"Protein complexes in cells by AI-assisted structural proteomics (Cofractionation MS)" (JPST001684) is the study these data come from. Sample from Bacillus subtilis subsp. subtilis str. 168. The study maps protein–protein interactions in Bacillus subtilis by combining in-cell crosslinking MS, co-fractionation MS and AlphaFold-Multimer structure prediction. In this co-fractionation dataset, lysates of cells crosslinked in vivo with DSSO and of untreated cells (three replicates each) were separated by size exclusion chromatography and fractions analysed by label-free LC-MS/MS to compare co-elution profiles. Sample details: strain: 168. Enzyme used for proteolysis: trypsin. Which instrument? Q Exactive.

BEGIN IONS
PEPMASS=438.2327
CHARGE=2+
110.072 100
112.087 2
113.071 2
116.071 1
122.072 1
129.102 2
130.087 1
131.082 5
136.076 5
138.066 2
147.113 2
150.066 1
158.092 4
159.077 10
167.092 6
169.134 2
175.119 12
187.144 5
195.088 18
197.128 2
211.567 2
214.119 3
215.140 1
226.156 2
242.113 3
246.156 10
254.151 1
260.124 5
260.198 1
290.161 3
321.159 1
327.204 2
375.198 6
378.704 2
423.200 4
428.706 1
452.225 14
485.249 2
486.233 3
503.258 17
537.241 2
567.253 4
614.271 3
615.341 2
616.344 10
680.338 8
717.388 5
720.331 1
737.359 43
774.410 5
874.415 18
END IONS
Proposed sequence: TGTLQEAR (0.99)
Error: +0.0 ppm; Explained intensity: 27%; Bonds covered: 7 of 7; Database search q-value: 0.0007; Protein match: Small ribosomal subunit protein bS21 (rpsU, P21478); Location: 26-33; Taxon: Bacillus subtilis; Measured neutral mass: 874.451 Da
Marked peaks:
mz,ion
175.119,y1+
246.156,y2+
375.198,y3+
503.258,y4+
616.344,y5+
717.388,y6+
774.410,y7+
159.077,b2+
260.124,b3+
158.092,y1-NH3+
485.249,y4-H2O+
486.233,y4-NH3+
378.704,y7-H2O++
242.113,b3-H2O+
131.082,a2+
112.087,immonium R-NH3